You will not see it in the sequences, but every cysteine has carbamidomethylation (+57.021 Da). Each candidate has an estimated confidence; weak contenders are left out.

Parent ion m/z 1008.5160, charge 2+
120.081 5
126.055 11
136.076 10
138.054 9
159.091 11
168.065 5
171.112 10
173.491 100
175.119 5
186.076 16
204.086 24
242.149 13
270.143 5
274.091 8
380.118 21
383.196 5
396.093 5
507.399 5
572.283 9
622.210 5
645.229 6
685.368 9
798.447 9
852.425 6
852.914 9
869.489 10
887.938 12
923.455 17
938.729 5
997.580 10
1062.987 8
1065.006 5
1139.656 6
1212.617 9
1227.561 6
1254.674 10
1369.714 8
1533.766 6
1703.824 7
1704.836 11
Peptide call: AVAAGNYDDAAKALLAYYR
Reliability: high
Molecular formula: C91H138N24O28; Precursor error: +3.1 ppm; Matched intensity: 36%; Cleavages seen: 12 of 18; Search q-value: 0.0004; Observed mass: 2015.017 Da; Stretches of unproven order: A1-V2, G5-Y7, A16-Y18
Peaks accounted for: y1 at 175.119 | y4 at 572.283 | y5 at 685.368 | y6 at 798.447 | y7 at 869.489 | y8 at 997.580 | y10 at 1139.656 | y11 at 1254.674 | y12 at 1369.714 | y15 at 1703.824 | y15++ at 852.425 | y16++ at 887.938 | y17++ at 923.455 | b2 at 171.112 | b3 at 242.149 | imm. Y at 136.076 | y15 M+1 at 1704.836

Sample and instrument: The protease used was trypsin. The measurements used Orbitrap Fusion as the mass spectrometer and HCD for fragmentation.